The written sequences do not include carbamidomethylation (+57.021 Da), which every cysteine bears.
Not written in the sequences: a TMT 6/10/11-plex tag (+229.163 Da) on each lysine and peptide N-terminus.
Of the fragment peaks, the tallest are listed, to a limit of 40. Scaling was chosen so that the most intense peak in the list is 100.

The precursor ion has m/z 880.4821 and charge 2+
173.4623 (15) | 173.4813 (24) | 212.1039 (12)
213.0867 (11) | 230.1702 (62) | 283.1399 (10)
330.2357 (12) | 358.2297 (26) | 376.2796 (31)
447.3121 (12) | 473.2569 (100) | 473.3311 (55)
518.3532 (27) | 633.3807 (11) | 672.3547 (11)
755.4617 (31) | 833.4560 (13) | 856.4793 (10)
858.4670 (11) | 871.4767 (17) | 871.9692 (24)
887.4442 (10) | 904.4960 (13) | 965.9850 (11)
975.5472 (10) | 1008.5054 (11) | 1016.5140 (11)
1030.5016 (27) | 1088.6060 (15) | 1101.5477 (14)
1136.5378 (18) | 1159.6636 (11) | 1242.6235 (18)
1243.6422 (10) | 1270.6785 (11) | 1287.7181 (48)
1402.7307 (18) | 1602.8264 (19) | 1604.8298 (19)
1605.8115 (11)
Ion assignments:
mz,ion
230.1702,tag ion
330.2357,a1+
358.2297,b1+
376.2796,y1+
447.3121,y2+
473.2569,b2+
518.3532,y3+
633.3807,y4+
672.3547,b4+
833.4560,y6+
856.4793,b6+
871.4767,parent-H2O++
871.9692,parent-NH3++
904.4960,y7+
975.5472,y8+
1088.6060,y9+
1159.6636,y10+
1242.6235,b10+
1270.6785,y11-NH3+
1287.7181,y11+
1402.7307,y12+
Suggested sequence: QN[Deamidated]QALAAAEDAAK, 0.99
Explained intensity: 60% | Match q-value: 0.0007 | Neutral mass: 1758.950 Da

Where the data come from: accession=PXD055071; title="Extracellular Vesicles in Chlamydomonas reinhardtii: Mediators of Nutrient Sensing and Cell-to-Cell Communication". Organism of origin: Chlamydomonas reinhardtii. Experimental condition: material: extracellular vesicles from culture medium. Peptides were produced with trypsin as the protease. These are HCD spectra acquired on Orbitrap Fusion.